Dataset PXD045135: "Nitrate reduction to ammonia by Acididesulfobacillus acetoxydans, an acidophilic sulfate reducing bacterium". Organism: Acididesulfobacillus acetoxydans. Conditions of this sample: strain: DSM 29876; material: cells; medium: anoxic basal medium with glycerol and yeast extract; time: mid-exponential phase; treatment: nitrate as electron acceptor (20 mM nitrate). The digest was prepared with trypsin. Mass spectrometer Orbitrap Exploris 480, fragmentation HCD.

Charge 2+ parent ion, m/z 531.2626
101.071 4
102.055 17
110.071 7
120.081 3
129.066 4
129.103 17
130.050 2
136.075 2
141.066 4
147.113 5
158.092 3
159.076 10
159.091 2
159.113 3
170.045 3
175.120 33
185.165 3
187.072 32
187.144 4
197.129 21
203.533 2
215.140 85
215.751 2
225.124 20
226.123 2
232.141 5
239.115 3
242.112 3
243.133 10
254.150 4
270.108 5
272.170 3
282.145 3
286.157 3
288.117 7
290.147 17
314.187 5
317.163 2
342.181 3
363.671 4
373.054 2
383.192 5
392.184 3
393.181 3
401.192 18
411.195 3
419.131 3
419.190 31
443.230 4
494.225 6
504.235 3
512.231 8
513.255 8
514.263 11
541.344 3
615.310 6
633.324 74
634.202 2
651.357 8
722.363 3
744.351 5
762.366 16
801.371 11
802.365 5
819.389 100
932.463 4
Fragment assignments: y1 +R at 175.12 | y2 +D at 290.15 | y3 +E at 419.19 | y5 +TL at 633.32 | y5^2+ at 317.16 | y6 +E at 762.37 | y7 +G at 819.39 | b2 +EL at 243.13 | y1-17 at 158.09 | y4-18 at 514.26 | y5-18 at 615.31 | y6-18 at 744.35 | y7-18 at 801.37 | y7-17 at 802.37 | y7-18^2+ at 401.19 | b2-18 at 225.12 | b3-18 at 282.15 | a1 at 102.06 | a2 at 215.14 | internal-GE-28 at 159.08 | internal-GE at 187.07
Interpretation: ELGETLEDR [confident, 99%]
Modified residues: none; Mass error: +6.6 ppm; Intensity explained: 71%; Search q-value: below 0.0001; Taxon: Acididesulfobacillus acetoxydans